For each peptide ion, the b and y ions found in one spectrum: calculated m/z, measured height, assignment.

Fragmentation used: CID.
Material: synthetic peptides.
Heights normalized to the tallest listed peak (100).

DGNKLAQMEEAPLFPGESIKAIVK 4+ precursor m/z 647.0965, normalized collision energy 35
364.190 1 b(7)++
415.194 3 b(4)
429.711 1 b(8)++
430.302 1 y(4)
466.950 49 y(13)+++
490.629 9 y(14)+++
494.232 10 b(9)++
521.319 12 y(10)++
528.278 4 b(5)
558.397 15 y(5)
576.657 6 y(16)+++
594.272 25 b(11)++
594.853 43 y(11)++
599.315 7 b(6)
620.338 9 y(17)+++
663.024 4 y(18)+++
686.703 1 y(19)+++
699.921 100 y(13)++
724.398 3 y(20)+++
727.373 13 b(7)
735.440 19 y(14)++
743.040 3 b(21)+++
758.513 1 y(7)
767.096 3 y(21)+++
799.961 53 y(15)++
858.414 6 b(8)
864.483 18 y(16)++
930.003 10 y(17)++
987.456 3 b(9)
1041.630 1 y(10)
1116.499 1 b(10)
1187.536 6 b(11)
1188.699 3 y(11)

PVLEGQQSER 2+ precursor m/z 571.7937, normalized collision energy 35
175.119 3 y(1)
197.128 28 b(2)
304.162 3 y(2)
310.213 15 b(3)
391.194 12 y(3)
417.191 1 y(7)++
439.255 22 b(4)
473.733 14 y(8)++
496.277 5 b(5)
519.252 16 y(4)
523.267 18 y(9)++
624.335 6 b(6)
647.311 10 y(5)
704.332 69 y(6)
752.394 5 b(7)
833.375 52 y(7)
839.426 2 b(8)
946.459 100 y(8)
968.468 3 b(9)
1045.527 6 y(9)

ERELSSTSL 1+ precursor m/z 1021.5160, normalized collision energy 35
415.194 5 b(3)
494.246 2 y(5)
528.278 2 b(4)
615.310 3 b(5)
702.342 4 b(6)
736.372 1 y(7)
803.389 5 b(7)
890.421 37 b(8)
892.473 100 y(8)